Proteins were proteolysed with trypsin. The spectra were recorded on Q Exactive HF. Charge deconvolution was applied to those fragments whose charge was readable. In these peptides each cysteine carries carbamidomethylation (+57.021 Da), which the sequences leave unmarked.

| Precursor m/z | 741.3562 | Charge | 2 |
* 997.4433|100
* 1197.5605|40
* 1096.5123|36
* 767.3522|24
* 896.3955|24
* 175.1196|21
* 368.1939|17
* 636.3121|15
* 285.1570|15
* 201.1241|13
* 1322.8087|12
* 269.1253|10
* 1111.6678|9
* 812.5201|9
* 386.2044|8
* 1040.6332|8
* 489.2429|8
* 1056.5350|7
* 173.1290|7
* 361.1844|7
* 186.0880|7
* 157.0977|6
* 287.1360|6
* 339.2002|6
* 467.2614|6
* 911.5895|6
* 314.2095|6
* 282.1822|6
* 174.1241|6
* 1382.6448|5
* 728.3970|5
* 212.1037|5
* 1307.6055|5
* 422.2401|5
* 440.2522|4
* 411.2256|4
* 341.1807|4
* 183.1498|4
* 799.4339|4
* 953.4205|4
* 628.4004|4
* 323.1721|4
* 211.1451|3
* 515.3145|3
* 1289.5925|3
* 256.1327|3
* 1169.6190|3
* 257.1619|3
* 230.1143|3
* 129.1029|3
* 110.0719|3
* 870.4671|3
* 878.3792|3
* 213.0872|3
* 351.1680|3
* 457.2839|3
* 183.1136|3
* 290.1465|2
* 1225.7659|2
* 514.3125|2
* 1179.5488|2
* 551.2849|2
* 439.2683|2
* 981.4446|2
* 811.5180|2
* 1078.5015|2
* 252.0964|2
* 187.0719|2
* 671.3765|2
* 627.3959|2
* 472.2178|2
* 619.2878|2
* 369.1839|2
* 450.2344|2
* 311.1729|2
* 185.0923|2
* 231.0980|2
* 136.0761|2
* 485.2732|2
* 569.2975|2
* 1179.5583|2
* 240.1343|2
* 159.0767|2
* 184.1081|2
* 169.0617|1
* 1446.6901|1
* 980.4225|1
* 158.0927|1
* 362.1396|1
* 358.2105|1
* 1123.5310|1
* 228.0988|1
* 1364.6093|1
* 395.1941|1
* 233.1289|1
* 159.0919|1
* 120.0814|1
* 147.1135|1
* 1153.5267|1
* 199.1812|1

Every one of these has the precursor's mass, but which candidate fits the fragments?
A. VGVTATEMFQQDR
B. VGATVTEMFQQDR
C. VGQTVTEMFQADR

Candidate C. Looking at matched b and y ions, we get 6 for A, 7 for B and 16 for C.

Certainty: 99%
What each peak is:
120.0814 imm. F
129.1029 a2
157.0977 b2
158.0927 y1-NH3
159.0767 int(AD-CO)
173.1290 int(TV-CO)
175.1196 y1
183.1136 int(TV-H2O)
186.0880 int(GQ)
187.0719 int(AD)
201.1241 int(TV)
212.1037 int(QT-H2O)
213.0872 int(TE-H2O)
230.1143 int(QT)
231.0980 int(TE)
257.1619 a3
269.1253 int(GQT-H2O)
285.1570 b3
287.1360 int(GQT)
290.1465 y2
358.2105 a4
361.1844 y3
362.1396 int(TEM)
368.1939 b4-H2O
386.2044 b4
467.2614 b5-H2O
472.2178 y4-NH3
485.2732 b5
489.2429 y4
569.2975 b6-NH3
619.2878 y5-NH3
636.3121 y5
767.3522 y6
878.3792 y7-H2O
896.3955 y7
980.4225 y8-NH3
997.4433 y8
1078.5015 y9-H2O
1096.5123 y9
1179.5488 y10-H2O
1197.5605 y10
1289.5925 b12-H2O
1307.6055 b12
1382.6448 y12